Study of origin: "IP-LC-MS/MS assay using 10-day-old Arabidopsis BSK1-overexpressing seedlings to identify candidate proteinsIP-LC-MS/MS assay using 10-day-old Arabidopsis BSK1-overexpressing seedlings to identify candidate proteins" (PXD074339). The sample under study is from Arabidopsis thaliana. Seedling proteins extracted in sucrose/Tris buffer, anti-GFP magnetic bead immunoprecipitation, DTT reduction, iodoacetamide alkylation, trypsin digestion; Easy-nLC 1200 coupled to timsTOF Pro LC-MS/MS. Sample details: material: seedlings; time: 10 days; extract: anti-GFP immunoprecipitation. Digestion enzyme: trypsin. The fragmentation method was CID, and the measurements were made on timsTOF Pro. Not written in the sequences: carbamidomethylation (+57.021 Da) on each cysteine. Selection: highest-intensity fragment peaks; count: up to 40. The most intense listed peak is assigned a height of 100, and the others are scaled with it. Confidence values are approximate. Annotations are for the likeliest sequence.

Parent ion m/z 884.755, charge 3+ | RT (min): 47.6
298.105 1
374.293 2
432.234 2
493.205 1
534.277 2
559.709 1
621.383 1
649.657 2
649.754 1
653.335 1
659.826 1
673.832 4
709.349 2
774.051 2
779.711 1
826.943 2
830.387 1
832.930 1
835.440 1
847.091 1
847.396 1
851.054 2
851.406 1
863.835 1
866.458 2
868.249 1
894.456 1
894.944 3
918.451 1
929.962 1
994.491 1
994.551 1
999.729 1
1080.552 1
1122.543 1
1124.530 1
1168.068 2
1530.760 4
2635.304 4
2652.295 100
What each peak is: y11 = 1122.543 | y21^2+ = 1168.068 | b4 = 432.234 | b11^2+ = 673.832 | b12^2+ = 709.349 | b13 = 1530.760 | b16^2+ = 894.456 | b17^2+ = 929.962 | y8-H2O = 847.396 | y9-H2O = 918.451 | precursor = 2652.295
Candidates, best first:
- LGFNFDLNKHCAIEGAASCLGTEK | 0.60
- other | 0.40
Observed mass: 2651.243 Da